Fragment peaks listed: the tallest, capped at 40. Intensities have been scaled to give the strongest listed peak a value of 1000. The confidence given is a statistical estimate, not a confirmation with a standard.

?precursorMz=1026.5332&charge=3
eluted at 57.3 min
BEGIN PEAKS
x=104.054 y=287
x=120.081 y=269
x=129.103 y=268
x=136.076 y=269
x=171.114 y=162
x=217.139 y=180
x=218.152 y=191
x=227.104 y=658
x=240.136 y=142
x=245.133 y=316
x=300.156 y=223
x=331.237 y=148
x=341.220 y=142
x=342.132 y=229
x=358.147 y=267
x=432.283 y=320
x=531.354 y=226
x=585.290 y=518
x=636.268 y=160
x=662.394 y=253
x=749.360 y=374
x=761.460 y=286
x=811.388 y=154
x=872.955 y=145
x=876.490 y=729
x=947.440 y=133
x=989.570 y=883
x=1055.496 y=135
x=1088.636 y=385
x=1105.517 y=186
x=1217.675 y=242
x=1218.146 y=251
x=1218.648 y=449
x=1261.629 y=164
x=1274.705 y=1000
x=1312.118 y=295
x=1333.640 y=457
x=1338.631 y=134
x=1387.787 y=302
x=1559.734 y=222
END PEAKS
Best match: IMLFDEPTSALDPEMIGEVLDVMVTLAK
Estimated confidence: confident
Modifications: none; Elemental formula: C137H225N29O44S3; Monoisotopic mass: 3076.5422 Da; Matched intensity: 81%; Bonds covered: 18 of 27; Protein match: Amino acid ABC transporter, ATP-binding protein (DVU_1236, Q72CP7); Location: 164-191; Organism: Nitratidesulfovibrio vulgaris; Measured neutral mass: 3076.578 Da; Order not shown by the fragments: I1-M2, L3-E6, P7-T8, S9-A10, L11-D12, P13-E14, A27-K28
Peak identities: 104.054 imm(M), 120.081 imm(F), 129.103 y1-18, 171.114 int IG, 217.139 a2, 218.152 y2, 227.104 int EP, 245.133 b2, 300.156 int ALD, 331.237 y3, 342.132 int DEP, 358.147 int PEM, 432.283 y4, 531.354 y5, 585.290 int PTSALD, 662.394 y6, 749.360 b6, 761.460 y7, 872.955 y16^2, 876.490 y8, 947.440 b8, 989.570 y9, 1088.636 y10, 1105.517 b10, 1217.675 y11, 1274.705 y12, 1333.640 b12, 1387.787 y13, 1559.734 b14

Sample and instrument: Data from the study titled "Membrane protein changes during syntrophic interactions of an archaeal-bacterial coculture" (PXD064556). Species listed for the study: Nitratidesulfovibrio vulgaris str. Hildenborough and Methanococcus maripaludis S2. The sample: material: whole cells; medium: CCMA medium, anaerobic, 37 °C; time: stationary phase. Digested with trypsin. Fragmentation by HCD; spectra measured on Orbitrap Exploris 480.